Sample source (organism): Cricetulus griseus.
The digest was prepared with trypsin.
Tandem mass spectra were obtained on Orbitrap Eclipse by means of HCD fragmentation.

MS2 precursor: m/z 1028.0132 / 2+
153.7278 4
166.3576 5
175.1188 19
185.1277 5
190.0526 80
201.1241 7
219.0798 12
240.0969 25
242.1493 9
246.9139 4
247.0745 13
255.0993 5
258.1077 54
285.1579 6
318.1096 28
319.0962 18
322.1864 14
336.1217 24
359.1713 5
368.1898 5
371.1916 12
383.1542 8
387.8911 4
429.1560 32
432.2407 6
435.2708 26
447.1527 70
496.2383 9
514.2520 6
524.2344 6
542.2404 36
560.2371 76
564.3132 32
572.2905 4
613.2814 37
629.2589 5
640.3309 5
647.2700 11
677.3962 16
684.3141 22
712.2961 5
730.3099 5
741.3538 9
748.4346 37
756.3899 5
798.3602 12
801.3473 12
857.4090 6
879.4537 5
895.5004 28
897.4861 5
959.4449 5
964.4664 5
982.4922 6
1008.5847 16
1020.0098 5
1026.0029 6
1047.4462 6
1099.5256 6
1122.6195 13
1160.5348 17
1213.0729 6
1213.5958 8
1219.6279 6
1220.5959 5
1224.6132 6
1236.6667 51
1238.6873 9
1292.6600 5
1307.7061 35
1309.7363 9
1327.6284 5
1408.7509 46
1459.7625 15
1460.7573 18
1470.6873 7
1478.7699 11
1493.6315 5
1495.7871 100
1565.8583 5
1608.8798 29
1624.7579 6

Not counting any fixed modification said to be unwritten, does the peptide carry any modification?
Yes, it has acetylation on the N-terminus and oxidation on M1.

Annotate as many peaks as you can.
175.1188: y1 +R
322.1864: y2 +F
435.2708: y3 +L
564.3132: y4 +E
677.3962: y5 +L
748.4346: y6 +A
895.5004: y7 +F
1008.5847: y8 +L
1122.6195: y9 +N
1236.6667: y10 +N
1307.7061: y11 +A
1408.7509: y12 +T
1495.7871: y13 +S
1608.8798: y14 +L
190.0526: b1 +[+42.0106]-M[+15.9949]
319.0962: b2 +E
447.1527: b3 +Q
560.2371: b4 +L
647.2700: b5 +S
1047.4462: b9
1478.7699: y13-NH3
255.0993: b2-CH4SO
383.1542: b3-CH4SO
496.2383: b4-CH4SO
629.2589: b5-H2O
684.3141: b6-CH4SO
730.3099: b6-H2O
801.3473: b7-H2O
185.1277: AL internal
201.1241: LS internal
240.0969: EQ-H2O internal
242.1493: QL internal
258.1077: EQ internal
371.1916: EQL internal

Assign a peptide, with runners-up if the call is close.
[+42.0106]-M[+15.9949]EQLSTANNLFALELFR
ID confidence: confident

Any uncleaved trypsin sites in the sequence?
Zero.

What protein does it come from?
Leukocyte elastase inhibitor (Serpinb1, G3GWX6), residues 1 to 17.

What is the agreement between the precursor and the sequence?
The computed m/z is 1028.0144; the error is therefore -1.2 ppm.

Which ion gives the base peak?
At m/z 1495.7871 the ion is y13, which denotes the last 13 residues (STANNLFALELFR), charge 1+.